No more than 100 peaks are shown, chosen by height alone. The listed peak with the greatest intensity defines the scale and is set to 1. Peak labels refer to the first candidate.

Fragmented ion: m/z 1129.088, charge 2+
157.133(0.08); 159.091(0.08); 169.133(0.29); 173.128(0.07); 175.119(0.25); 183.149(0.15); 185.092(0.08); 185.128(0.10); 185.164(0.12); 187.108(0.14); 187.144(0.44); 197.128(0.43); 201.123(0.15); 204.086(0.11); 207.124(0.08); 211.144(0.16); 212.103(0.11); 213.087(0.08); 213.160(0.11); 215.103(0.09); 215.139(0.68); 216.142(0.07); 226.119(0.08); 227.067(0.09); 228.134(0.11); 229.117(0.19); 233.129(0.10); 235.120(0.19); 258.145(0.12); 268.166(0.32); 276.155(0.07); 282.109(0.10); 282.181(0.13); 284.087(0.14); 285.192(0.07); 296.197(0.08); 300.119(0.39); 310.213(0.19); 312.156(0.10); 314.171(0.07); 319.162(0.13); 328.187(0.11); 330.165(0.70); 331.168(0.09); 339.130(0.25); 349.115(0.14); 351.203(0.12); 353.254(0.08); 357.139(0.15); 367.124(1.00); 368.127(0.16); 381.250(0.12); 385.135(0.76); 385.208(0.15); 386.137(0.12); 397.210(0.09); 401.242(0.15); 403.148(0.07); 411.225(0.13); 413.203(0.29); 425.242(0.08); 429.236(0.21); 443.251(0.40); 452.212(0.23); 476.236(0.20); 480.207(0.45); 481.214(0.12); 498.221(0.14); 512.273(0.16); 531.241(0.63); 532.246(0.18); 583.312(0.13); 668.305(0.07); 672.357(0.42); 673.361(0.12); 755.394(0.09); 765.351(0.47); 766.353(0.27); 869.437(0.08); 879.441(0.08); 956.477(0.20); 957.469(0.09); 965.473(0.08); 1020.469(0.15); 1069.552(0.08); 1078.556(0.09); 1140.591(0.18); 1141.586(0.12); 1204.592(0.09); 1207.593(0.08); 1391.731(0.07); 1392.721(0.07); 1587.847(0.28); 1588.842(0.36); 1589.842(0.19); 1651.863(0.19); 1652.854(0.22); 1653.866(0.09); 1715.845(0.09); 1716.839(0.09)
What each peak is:
m/z 276.155: y2 +EK
m/z 476.236: y4 +AE
m/z 672.357: y6 +PV
m/z 1020.469: y9 +SNM[Oxidation]
m/z 1204.592: y11 +AL
m/z 1715.845: y16
m/z 965.473: y18++ +DV
m/z 215.139: b2 +IT
m/z 443.251: b4 +LD
m/z 258.145: y2-H2O
m/z 755.394: y7-CH4SO
m/z 869.437: y8-CH4SO
m/z 1069.552: y10-CH4SO
m/z 1140.591: y11-CH4SO
m/z 1651.863: y16-CH4SO
m/z 956.477: y18-H2O++
m/z 197.128: b2-H2O
m/z 310.213: b3-H2O
m/z 425.242: b4-H2O
m/z 187.144: a2
m/z 268.166: internal PVA
m/z 282.109: internal PSD-H2O
m/z 300.119: internal PSD
m/z 312.156: internal DVP
m/z 328.187: internal LDV
m/z 330.165: internal TLD
m/z 349.115: internal SNM[Oxidation]
m/z 397.210: internal PVAE
m/z 413.203: internal PSDL
m/z 429.236: internal TLDV
m/z 512.273: internal PSDLV
m/z 583.312: internal PSDLVA
m/z 216.142: b2 iso1
m/z 331.168: internal TLD iso1
m/z 673.361: y6 iso1
m/z 1141.586: y11-CH4SO iso1
m/z 1652.854: y16-CH4SO iso1
m/z 1653.866: y16-CH4SO iso2
m/z 1716.839: y16 iso1
ID: ITLDVPSDLVALSNM[Oxidation]PVAEEK 90%
Molecular formula: C98H165N23O35S | Explained intensity: 42% | Bonds covered: 9 of 20 | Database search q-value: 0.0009 | Residues whose order the peaks leave open: I1-T2, P6-V10, A11-L12, S13-M15, P16-V17, A18-E19, E20-K21

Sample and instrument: Digested with trypsin. MS2 fragmentation method: HCD.